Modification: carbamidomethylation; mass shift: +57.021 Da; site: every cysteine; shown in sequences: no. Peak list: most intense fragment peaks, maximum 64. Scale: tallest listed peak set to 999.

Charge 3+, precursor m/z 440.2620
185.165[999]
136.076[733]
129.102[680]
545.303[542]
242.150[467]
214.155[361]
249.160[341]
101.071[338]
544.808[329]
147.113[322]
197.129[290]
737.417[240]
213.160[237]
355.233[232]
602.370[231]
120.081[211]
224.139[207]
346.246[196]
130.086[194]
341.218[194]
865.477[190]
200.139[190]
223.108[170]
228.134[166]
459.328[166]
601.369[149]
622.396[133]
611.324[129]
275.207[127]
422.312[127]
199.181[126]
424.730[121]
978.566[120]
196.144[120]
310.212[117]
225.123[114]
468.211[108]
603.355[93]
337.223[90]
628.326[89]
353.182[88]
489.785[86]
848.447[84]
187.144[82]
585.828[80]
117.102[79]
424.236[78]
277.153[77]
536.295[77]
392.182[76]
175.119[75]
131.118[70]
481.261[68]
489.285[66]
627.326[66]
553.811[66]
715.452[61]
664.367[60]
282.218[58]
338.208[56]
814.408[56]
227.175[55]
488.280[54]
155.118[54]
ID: LVQLQDYLAKK
Confidence in the match: 0.99
PTMs: none
Chemical formula: C61H103N15O17
Calculated mass: 1317.7656 Da
Precursor mass error: -1.1 ppm
Matched intensity: 68%
Backbone bonds with an ion: 10 of 10
From protein: Uncharacterized protein (NEMVEDRAFT_v1g248130, A7SYQ0)
Protein positions: 157-167
Residues whose order the peaks leave open: none
Assignments: {"y1+ +K": 147.113, "y2+ +K": 275.207, "y3+ +A": 346.246, "y4+ +L": 459.328, "y5+ +Y": 622.396, "y6+ +D": 737.417, "y7+ +Q": 865.477, "y8+ +L": 978.566, "y8++": 489.785, "y9++ +Q": 553.811, "y10++ +V": 603.355, "b2+ +LV": 213.160, "b3+ +Q": 341.218, "y1-H2O+": 129.102, "y1-NH3+": 130.086, "y7-NH3+": 848.447, "y7-H2O++": 424.236, "y7-NH3++": 424.730, "y9-H2O++": 544.808, "y9-NH3++": 545.303, "a2+": 185.165, "AK internal": 200.139, "QL-CO internal": 214.155, "VQ internal": 228.134, "QL internal": 242.150, "YL-CO internal": 249.160, "YL internal": 277.153, "DYL internal": 392.182, "imm. Q": 101.071, "imm. Y": 136.076}

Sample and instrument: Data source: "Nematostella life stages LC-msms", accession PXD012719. The sample was taken from Nematostella vectensis. Peptides were generated by digestion with trypsin. The peptide ions were fragmented by HCD; the mass spectrometer was Q Exactive.